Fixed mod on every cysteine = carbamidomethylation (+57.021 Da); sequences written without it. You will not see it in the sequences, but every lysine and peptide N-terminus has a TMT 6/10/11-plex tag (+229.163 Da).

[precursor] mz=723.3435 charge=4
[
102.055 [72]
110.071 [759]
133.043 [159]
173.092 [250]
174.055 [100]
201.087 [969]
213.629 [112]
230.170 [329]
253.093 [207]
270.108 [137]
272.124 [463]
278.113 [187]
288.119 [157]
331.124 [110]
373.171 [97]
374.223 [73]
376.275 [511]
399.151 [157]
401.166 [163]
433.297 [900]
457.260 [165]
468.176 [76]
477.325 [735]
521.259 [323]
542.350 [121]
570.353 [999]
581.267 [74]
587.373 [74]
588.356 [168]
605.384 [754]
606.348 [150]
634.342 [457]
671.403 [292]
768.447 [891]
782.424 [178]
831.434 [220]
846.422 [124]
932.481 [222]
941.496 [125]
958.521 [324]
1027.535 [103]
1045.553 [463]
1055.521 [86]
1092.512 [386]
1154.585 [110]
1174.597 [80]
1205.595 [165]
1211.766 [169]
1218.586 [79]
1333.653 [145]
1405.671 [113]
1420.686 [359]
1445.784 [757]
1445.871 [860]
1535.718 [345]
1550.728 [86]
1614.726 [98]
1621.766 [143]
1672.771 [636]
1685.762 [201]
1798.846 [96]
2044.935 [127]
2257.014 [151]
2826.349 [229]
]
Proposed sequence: GSM[+15.9949]IPN[+0.9840]GESVHDSGAICTCTHGK
Assignment confidence: confident, 98%
PTMs: oxidation on M3 and deamidation on N6
Bond coverage: 17 of 22
Protein: Mucin-5AC (MUC5AC, P98088)
Residues: 767-789
Precursor neutral mass: 2889.345 Da
Residues the ladder does not order: G1-S2, P5-N6, G7-V10
Fragment annotation: immonium E 102.055; immonium H 110.071; immonium C(cam) 133.043; tag ion 230.170; internal HD 253.093; internal PN[+0.9840]G 270.108; internal DSGA 331.124; internal GESV 373.171; b2 374.223; y1 376.275; internal PN[+0.9840]GE 399.151; y2 433.297; b3-CH4SO 457.260; b3 521.259; y3 570.353; a4 606.348; b4 634.342; y4 671.403; b6-CH4SO 782.424; y5 831.434; b6 846.422; y6 932.481; b9-CH4SO 1055.521; y7 1092.512; b10-CH4SO 1154.585; y8 1205.595; b10 1218.586; y10 1333.653; y11 1420.686; y12 1535.718; b14-CH4SO 1550.728; b14 1614.726; b15-CH4SO 1621.766; y13 1672.771; b15 1685.762; b16 1798.846; y17 2044.935; y19 2257.014

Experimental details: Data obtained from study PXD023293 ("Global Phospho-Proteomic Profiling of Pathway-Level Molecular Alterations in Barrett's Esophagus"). Taxon: Homo sapiens. Experimental condition: material: esophageal biopsy; multiplexed: Barrett's esophagus, paired adjacent normal and non-Barrett's control biopsies. The sample was digested using trypsin. Data acquired on Q Exactive HF-X. The peak lists were processed by MaxQuant, which moves fragments of known charge to their 1+ m/z.